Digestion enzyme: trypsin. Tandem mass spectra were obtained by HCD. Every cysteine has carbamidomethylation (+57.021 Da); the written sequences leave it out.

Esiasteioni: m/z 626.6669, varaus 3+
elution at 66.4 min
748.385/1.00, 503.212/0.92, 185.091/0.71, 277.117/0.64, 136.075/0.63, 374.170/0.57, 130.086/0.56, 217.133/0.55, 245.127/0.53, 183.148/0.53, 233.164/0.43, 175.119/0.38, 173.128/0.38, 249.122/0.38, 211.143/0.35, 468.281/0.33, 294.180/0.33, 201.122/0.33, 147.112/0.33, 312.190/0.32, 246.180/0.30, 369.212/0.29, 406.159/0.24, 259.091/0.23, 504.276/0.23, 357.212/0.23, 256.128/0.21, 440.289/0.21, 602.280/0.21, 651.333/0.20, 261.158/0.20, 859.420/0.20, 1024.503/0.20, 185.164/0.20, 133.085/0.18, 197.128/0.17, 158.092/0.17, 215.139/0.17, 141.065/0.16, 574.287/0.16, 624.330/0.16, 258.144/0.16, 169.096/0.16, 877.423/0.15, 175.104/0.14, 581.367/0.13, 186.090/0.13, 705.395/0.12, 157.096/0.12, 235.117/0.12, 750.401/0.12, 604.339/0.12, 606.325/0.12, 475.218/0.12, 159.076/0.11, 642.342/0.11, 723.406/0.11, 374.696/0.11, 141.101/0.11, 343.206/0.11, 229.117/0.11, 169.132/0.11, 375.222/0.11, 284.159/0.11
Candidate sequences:
- TTAPLTGVIFEPFEEVK (99%)
Modifications: none
Formula: C88H136N18O27
Error: -1.8 ppm
Share of listed intensity explained: 47%
Backbone bonds with an ion: 8 of 16
Termini: one end was not made by the enzyme
Assignments:
130.09	y1-NH3
147.11	y1
185.09	b2-H2O
246.18	y2
256.13	b3-H2O
258.14	internal TGV
294.18	internal PLT-H2O
312.19	internal PLT
357.21	y3-H2O
369.21	internal PLTG
374.17	internal FEP
374.70	y6^2+
375.22	y3
406.16	internal FEE
468.28	internal PLTGV
503.21	internal EPFE
581.37	internal PLTGVI
602.28	internal PFEEV
624.33	b7-H2O
642.34	b7
651.33	y5
723.41	b8-H2O
748.39	y6
859.42	y7-H2O
877.42	y7
1024.50	y8